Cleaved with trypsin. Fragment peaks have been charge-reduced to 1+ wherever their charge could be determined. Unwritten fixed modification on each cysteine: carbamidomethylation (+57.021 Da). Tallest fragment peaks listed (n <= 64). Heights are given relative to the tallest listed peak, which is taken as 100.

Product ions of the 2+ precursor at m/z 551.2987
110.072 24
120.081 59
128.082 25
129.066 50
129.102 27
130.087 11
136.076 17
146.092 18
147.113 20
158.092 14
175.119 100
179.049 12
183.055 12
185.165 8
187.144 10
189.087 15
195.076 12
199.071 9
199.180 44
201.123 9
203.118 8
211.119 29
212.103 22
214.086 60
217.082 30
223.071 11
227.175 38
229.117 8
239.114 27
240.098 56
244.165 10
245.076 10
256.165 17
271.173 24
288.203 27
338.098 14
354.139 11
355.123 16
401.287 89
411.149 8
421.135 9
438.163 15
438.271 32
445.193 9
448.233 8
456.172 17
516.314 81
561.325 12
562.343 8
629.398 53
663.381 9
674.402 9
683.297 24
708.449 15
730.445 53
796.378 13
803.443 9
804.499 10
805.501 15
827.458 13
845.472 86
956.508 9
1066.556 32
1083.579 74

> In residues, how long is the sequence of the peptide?
A total of 9 residues.

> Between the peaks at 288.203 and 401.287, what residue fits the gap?
Between the peaks lies a gap of 113.084, matching leucine or isoleucine (L/I), for which the residue mass is 113.084.

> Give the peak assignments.
ion	m/z
y_1	175.119
y_2	288.203
y_3	401.287
y_4	516.314
y_5	629.398
y_6	730.445
y_7	845.472
y_1-NH3	158.092
y_2-NH3	271.173
y_7-H2O	827.458
y_8-NH3	956.508
b_2-H2O	239.114
b_2-NH3	240.098
b_3-H2O	354.139
b_3-NH3	355.123
b_4-NH3	456.172
b_6-H2O	683.297
b_7-H2O	796.378
DT-CO internal	189.087
DT-H2O internal	199.071
LI-CO internal	199.180
LD-CO internal	201.123
DT internal	217.082
LI internal	227.175
LD internal	229.117
DTLD internal	445.193

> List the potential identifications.
QQDTLDLIR
Posterior probability: 99%

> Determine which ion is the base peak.
m/z 175.119: y_1, the last residue (R), charge 1+.

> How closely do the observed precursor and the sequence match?
Calculation gives m/z 551.2986, hence an error of +0.2 ppm.